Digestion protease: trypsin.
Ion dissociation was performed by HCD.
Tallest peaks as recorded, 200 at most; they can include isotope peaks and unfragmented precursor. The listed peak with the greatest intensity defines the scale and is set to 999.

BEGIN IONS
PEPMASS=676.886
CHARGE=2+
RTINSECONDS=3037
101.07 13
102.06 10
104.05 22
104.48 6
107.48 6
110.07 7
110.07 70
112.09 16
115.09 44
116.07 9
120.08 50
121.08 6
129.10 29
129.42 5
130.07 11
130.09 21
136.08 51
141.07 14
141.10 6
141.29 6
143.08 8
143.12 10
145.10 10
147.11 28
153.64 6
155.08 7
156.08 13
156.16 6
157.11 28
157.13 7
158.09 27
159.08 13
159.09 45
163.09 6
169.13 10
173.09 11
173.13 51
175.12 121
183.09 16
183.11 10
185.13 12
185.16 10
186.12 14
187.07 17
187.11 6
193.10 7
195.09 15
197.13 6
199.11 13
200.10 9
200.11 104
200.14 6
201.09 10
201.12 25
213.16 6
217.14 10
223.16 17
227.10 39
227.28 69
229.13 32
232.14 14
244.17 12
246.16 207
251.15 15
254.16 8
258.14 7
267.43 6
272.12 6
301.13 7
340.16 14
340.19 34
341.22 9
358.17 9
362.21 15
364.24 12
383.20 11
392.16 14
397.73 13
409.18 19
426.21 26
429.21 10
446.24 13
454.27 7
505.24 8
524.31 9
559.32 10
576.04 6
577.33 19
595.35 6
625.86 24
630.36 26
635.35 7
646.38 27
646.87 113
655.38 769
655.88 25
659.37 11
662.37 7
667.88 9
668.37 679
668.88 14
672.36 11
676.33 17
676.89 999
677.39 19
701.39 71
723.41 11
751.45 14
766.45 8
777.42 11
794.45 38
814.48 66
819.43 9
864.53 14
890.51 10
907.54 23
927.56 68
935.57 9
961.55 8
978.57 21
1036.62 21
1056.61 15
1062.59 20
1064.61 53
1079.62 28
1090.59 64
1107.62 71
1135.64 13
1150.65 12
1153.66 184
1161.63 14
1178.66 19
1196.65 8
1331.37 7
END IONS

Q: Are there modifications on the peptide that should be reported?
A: Yes, the peptide has carbamylation on the N-terminus.

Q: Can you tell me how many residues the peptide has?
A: It has 12 residues.

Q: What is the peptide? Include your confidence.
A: (carb)-RPEIIAAIAEAR
Probability correct: 85%

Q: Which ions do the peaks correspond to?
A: p^2 = 676.89, p-NH3^2 = 668.37, y2 = 246.16, y11 = 1153.66, y1 = 175.12, b1 = 200.11, b10 = 1107.62, y7 = 701.39, y9 = 927.56, y8 = 814.48, b10-NH3 = 1090.59, int AA-CO = 115.09, int PE = 227.10, b7 = 794.45, int PEI = 340.19, y2-NH3 = 229.13, y1-H2O = 157.11, a10 = 1079.62, y1-NH3 = 158.09, b3 = 426.21, y6 = 630.36, b8 = 907.54, b9 = 978.57, p^2 isotope = 677.39, b11 = 1178.66, b3-NH3 = 409.18, y11^2 = 577.33, imm(R-NH3) = 112.09, b6^2 = 362.21, y10 = 1056.61, b11-NH3 = 1161.63, p-NH3^2 isotope = 668.88, y4 = 446.24, int PE-CO = 199.11, y11-H2O = 1135.64, b7^2 = 397.73, int IA = 185.13, a11 = 1150.65, b7-NH3 = 777.42, b6 = 723.41, int AE-CO = 173.09, imm(E) = 102.06, b8-NH3 = 890.51, int AE = 201.09, y5 = 559.32, y4-NH3 = 429.21, int PEIIA = 524.31, y3-NH3 = 358.17, p-H2O^2 = 667.88, b9-NH3 = 961.55, int AA = 143.08, a7 = 766.45, b5-NH3 = 635.35, int IA-CO = 157.13, b8^2 = 454.27, int PEIIAA = 595.35, int AEA = 272.12

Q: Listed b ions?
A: b1, b3, b6, b7, b8, b9, b10 and b11.

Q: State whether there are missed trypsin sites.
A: No.

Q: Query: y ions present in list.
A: y1, y2, y4, y5, y6, y7, y8, y9, y10 and y11.

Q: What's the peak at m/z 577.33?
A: At m/z 577.33: y11^2, corresponding to the last 11 residues (PEIIAAIAEAR), charge 2+.